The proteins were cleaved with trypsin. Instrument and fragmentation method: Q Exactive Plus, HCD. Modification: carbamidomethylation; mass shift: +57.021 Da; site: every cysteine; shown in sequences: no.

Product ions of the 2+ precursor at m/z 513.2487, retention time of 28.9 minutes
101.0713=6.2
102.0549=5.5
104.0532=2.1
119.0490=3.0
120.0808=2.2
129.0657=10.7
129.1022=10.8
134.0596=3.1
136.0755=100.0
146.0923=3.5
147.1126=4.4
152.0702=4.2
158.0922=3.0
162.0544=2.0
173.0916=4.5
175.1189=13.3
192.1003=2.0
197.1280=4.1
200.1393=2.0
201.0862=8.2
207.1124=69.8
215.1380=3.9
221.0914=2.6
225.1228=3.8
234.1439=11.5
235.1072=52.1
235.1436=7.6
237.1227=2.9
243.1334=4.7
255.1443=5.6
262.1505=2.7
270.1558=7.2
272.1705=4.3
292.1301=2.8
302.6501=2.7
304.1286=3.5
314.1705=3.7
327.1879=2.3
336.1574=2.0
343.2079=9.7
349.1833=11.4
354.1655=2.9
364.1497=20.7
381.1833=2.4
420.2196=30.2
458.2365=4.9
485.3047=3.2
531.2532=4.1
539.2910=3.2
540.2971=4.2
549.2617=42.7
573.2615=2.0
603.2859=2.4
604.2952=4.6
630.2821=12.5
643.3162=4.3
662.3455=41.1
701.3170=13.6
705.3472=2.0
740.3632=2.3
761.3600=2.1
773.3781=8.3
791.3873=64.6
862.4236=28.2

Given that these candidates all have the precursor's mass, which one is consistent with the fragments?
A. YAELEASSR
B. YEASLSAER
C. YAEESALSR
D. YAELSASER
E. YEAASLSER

A. How many b and y ions does each candidate match? 10 for A, 4 for B, 7 for C, 7 for D and 4 for E.

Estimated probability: 0.99
Ion assignments:
  102.05 E immonium
  136.08 Y immonium
  158.09 y1-NH3
  173.09 internal AE-CO
  175.12 y1
  201.09 internal AE
  207.11 a2
  215.14 internal EL-CO
  225.12 internal EL-H2O
  235.11 b2
  243.13 internal EL
  262.15 y2
  314.17 internal AEL
  336.16 a3
  349.18 y3
  364.15 b3
  420.22 y4
  531.25 y5-H2O
  549.26 y5
  662.35 y6
  773.38 y7-H2O
  791.39 y7
  862.42 y8